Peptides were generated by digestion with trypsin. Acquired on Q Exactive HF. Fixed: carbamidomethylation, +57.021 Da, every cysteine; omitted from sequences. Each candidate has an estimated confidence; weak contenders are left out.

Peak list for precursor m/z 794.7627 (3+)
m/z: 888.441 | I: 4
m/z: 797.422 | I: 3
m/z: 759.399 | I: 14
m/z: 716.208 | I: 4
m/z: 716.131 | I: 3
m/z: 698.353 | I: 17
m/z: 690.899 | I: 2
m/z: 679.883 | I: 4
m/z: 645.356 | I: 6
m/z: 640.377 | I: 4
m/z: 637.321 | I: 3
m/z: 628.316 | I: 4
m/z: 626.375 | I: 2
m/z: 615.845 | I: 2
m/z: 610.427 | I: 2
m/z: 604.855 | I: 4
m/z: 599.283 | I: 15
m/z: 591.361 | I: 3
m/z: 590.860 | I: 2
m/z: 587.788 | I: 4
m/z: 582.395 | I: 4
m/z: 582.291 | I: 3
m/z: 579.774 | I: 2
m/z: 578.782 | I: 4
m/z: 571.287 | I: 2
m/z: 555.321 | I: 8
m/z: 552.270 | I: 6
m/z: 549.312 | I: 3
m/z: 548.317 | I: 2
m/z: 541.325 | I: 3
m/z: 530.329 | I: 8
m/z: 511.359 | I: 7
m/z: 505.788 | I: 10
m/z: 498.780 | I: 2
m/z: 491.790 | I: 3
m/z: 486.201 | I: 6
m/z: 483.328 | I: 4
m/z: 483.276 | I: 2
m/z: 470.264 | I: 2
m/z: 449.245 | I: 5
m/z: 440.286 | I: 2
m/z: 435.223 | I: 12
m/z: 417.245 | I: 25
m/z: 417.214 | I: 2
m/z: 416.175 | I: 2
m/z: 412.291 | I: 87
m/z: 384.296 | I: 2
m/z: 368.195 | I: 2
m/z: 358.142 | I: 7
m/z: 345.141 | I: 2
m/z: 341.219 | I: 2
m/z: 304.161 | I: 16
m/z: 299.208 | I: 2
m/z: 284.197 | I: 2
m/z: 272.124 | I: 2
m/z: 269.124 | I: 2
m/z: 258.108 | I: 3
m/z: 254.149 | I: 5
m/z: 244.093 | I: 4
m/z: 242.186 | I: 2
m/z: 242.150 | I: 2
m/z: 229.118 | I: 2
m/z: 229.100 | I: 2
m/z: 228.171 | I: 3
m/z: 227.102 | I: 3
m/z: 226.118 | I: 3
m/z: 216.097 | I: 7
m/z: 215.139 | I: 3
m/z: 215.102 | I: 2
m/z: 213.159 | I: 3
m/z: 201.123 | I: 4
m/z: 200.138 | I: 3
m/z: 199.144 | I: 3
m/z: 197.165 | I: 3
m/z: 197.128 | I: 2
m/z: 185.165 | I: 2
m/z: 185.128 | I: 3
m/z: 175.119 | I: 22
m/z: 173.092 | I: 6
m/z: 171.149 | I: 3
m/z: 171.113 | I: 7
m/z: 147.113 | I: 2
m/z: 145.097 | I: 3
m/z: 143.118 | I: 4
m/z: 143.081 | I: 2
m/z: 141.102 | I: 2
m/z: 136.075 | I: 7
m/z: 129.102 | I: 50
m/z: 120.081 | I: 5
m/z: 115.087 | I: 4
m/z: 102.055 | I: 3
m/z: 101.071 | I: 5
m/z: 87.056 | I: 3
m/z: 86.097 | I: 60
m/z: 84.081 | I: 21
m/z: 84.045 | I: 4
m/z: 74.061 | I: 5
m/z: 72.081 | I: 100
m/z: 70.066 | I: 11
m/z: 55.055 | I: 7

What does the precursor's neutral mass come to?
The m/z less the proton mass (1.00728), all multiplied by 3, is 2381.266 Da.

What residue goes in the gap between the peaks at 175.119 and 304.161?
Gap of 129.042 observed, consistent with residue mass 129.043 for glutamate (E).

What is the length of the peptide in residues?
The peptide has 21 residues.

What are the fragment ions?
- y1 +R, 175.119
- y2 +E, 304.161
- y3 +L, 417.245
- y4 +I, 530.329
- y5 +D, 645.356
- y6 +N, 759.399
- y7 +E, 888.441
- y9(2+) +TN, 552.270
- y10(2+) +A, 587.788
- y11(2+) +V, 637.321
- b2 +KL, 242.186
- b3 +G, 299.208
- b4 +L, 412.291
- b8(2+), 449.245
- b9(2+) +L, 505.788
- b10(2+) +V, 555.321
- b11(2+) +V, 604.855
- b13(2+) +AT, 690.899
- y10-18(2+), 578.782
- y11-18(2+), 628.316
- b3-18(2+), 141.102
- a4, 384.296
- internal LG-28, 143.118
- internal AT-28, 145.097
- internal LG, 171.113
- internal VV-28, 171.149
- internal AT, 173.092
- internal LV-28, 185.165
- internal VV, 199.144
- internal DI-28, 201.123
- internal LV, 213.159
- internal TN, 216.097
- internal PM, 229.100
- internal DI, 229.118
- internal QL, 242.150
- internal NE, 244.093
- internal EQ, 258.108
- internal LGL, 284.197
- internal QLV, 341.219
- internal TNE, 345.141
- internal PME, 358.142
- internal ATNE, 416.175
- internal QLVV, 440.286
- internal EQLV, 470.264
- internal PMEQ, 486.201
- internal PMEQL, 599.283
- internal PMEQLV, 698.353
- imm P, 70.066
- imm V, 72.081
- imm T, 74.061
- imm E-18, 84.045
- imm K-17, 84.081
- imm L/I, 86.097
- imm N, 87.056
- imm Q, 101.071
- imm E, 102.055

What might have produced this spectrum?
KLGLPMEQLVVATNENDILER
Assignment confidence: 99%

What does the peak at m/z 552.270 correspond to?
At m/z 552.270: y9(2+), corresponding to the last 9 residues (TNENDILER), charge 2+.